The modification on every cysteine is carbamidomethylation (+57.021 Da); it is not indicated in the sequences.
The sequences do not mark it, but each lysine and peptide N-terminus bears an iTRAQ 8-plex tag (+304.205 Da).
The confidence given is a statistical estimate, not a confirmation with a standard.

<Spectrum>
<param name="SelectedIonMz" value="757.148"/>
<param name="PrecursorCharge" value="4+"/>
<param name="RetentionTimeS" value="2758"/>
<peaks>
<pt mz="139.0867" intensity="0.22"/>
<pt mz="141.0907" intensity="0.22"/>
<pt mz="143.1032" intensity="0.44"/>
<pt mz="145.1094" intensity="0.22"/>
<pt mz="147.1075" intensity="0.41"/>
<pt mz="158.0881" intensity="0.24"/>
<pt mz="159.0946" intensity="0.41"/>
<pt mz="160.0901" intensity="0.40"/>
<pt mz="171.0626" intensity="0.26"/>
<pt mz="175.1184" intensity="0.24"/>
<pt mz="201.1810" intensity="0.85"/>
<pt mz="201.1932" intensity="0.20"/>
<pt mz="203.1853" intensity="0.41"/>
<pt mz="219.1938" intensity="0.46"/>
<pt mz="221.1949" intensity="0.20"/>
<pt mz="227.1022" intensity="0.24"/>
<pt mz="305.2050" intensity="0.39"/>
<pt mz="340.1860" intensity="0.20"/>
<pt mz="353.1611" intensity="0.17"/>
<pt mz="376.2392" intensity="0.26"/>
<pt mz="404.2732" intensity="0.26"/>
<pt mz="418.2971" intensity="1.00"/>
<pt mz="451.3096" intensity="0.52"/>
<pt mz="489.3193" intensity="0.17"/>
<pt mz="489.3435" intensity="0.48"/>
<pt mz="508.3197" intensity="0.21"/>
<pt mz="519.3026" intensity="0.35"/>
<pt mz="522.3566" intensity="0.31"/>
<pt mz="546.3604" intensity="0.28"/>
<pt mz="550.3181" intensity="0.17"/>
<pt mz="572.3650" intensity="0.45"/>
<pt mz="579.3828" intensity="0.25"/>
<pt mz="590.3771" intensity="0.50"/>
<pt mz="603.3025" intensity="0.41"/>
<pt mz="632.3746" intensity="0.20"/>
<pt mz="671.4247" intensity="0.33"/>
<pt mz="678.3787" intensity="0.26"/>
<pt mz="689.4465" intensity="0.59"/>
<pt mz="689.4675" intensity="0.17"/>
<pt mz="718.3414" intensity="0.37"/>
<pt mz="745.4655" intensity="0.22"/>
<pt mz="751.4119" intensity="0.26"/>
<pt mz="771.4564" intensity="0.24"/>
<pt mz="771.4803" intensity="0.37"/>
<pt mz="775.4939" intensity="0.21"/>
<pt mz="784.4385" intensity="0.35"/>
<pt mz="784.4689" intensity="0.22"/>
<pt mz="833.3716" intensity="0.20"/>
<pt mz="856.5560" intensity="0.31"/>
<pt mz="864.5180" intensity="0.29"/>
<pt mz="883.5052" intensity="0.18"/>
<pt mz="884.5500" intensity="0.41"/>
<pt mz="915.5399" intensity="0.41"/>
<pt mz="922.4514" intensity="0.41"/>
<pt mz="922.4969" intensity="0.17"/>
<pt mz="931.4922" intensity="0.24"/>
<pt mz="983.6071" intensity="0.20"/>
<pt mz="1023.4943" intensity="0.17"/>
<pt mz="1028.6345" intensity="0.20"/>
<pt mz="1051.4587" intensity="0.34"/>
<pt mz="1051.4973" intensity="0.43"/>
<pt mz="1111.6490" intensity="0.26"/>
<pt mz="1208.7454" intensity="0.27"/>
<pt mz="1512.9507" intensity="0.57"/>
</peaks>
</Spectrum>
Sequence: LMEEDELPSWIIKDDAEVER
P(correct): 0.90
Mods: only the fixed ones
Calculated monoisotopic mass: 3024.5575 Da
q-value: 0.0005
Stretches of unproven order: M2-E3, E4-D5, P8-K13, A16-E19
Ions assigned: 159.0946 Imm-W | 175.1184 y1 | 340.1860 int. ELP | 418.2971 b1 | 603.3025 y5 | 678.3787 b3 | 718.3414 y6 | 833.3716 y7 | 922.4514 b5 | 922.4969 y13-H2O²⁺ | 931.4922 y13²⁺ | 1023.4943 a6 | 1051.4973 b6

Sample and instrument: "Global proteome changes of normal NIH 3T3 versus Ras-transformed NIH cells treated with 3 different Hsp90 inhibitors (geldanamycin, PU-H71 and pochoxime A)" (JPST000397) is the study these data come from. The material is from Mus musculus. Sample details: material: cultured fibroblast cells; time: 24 h treatment; medium: DMEM with 10% fetal bovine serum; mixed in run: normal NIH-3T3 and Ras-transformed NIH-3T3 cells treated with vehicle (DMSO), geldanamycin, PU-H71 or pochoxime A. Protein digestion was performed with trypsin. The mass spectrometer was TripleTOF 5600.